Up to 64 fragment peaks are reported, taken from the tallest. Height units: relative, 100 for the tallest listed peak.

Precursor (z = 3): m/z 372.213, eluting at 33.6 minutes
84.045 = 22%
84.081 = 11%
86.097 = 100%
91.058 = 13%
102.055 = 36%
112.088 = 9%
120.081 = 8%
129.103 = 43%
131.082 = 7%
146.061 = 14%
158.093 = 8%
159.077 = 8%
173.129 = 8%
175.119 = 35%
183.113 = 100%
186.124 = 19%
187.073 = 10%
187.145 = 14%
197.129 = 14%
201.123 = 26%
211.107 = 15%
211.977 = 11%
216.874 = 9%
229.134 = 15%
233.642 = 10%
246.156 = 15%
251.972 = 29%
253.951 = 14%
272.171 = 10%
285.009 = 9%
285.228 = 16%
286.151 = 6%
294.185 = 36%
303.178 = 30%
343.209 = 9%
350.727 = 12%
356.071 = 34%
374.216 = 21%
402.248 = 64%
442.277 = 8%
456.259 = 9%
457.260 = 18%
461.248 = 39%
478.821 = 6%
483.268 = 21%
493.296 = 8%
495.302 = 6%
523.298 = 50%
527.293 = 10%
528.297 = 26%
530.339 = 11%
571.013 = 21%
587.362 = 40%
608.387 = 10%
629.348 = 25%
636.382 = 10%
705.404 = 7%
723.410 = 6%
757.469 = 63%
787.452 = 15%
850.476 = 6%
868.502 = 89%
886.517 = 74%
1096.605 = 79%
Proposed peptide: EVEGLGKGVAR
Confidence: 0.98
Mods: none
Formula: C47H83N15O16
Intensity explained: 47%
Backbone bonds with an ion: 9 of 10
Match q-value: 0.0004
Taxon: Homo sapiens
Peak identities:
84.045 = 22% "imm(E-H2O)"
84.081 = 11% "imm(K-NH3)"
86.097 = 100% "imm(L/I)"
91.058 = 13% "?"
102.055 = 36% "a(1)"
112.088 = 9% "imm(R-NH3)"
120.081 = 8% "?"
129.103 = 43% "?"
131.082 = 7% "?"
146.061 = 14% "?"
158.093 = 8% "y(1)-NH3"
159.077 = 8% "int(EG-CO)"
173.129 = 8% "?"
175.119 = 35% "y(1)"
183.113 = 100% "?"
186.124 = 19% "int(GK)"
187.073 = 10% "int(EG)"
187.145 = 14% "?"
197.129 = 14% "?"
201.123 = 26% "a(2)"
211.107 = 15% "b(2)-H2O"
211.977 = 11% "?"
216.874 = 9% "?"
229.134 = 15% "?"
233.642 = 10% "?"
246.156 = 15% "y(2)"
251.972 = 29% "?"
253.951 = 14% "?"
272.171 = 10% "?"
285.009 = 9% "?"
285.228 = 16% "?"
286.151 = 6% "?"
294.185 = 36% "y(6)++"
303.178 = 30% "?"
343.209 = 9% "?"
350.727 = 12% "y(7)++"
356.071 = 34% "?"
374.216 = 21% "?"
402.248 = 64% "y(4)"
442.277 = 8% "?"
456.259 = 9% "?"
457.260 = 18% "?"
461.248 = 39% "?"
478.821 = 6% "?"
483.268 = 21% "?"
493.296 = 8% "y(10)++"
495.302 = 6% "?"
523.298 = 50% "?"
527.293 = 10% "?"
528.297 = 26% "?"
530.339 = 11% "y(5)"
571.013 = 21% "?"
587.362 = 40% "y(6)"
608.387 = 10% "?"
629.348 = 25% "?"
636.382 = 10% "?"
705.404 = 7% "?"
723.410 = 6% "?"
757.469 = 63% "y(8)"
787.452 = 15% "?"
850.476 = 6% "?"
868.502 = 89% "y(9)-H2O"
886.517 = 74% "y(9)"
1096.605 = 79% "?"

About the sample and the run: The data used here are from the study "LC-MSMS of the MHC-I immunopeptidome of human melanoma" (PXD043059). The sample was taken from Homo sapiens. Conditions of this sample: extract: MHC class I immunoprecipitated peptides. These peptides were analyzed without prior protease digestion. Measurements were performed with orbitrap as the instrument.